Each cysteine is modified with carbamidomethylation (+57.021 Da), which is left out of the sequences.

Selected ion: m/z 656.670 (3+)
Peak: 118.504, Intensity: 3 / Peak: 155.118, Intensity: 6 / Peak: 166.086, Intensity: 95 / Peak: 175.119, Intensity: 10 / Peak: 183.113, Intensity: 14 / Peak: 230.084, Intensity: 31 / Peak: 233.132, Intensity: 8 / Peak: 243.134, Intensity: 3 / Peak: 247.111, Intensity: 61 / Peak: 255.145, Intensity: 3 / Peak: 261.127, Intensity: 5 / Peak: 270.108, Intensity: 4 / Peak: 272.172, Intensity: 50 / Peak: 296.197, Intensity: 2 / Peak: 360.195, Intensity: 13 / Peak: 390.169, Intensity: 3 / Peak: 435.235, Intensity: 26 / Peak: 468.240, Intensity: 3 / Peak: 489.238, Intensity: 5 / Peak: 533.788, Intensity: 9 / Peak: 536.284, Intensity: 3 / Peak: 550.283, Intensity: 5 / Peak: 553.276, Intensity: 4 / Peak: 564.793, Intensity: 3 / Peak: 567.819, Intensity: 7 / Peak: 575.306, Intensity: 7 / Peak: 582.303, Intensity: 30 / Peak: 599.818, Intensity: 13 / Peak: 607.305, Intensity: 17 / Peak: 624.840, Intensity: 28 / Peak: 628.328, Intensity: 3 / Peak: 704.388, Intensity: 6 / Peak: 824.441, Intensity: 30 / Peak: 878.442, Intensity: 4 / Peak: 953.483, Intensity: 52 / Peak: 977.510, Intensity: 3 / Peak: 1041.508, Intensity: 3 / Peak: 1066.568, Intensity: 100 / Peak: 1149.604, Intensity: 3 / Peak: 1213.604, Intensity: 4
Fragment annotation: 175.119 y1, 270.108 b3, 704.388 y12++
Putative peptide: GPDFGSPK(+114.04)ELGTHVSVAR [60%] / anything else [40%]
Observed mass: 1966.988 Da

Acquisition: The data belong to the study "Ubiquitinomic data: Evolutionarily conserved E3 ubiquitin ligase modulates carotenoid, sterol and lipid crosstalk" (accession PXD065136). This one is from Phaffia rhodozyma. Sample conditions: strain: CBS 6938; genotype: wild type; material: cells; time: 12 h culture; extract: K-ε-GG ubiquitin remnant peptide enrichment. Proteins were subjected to digestion with trypsin. Which instrument and fragmentation? Q Exactive HF-X and HCD.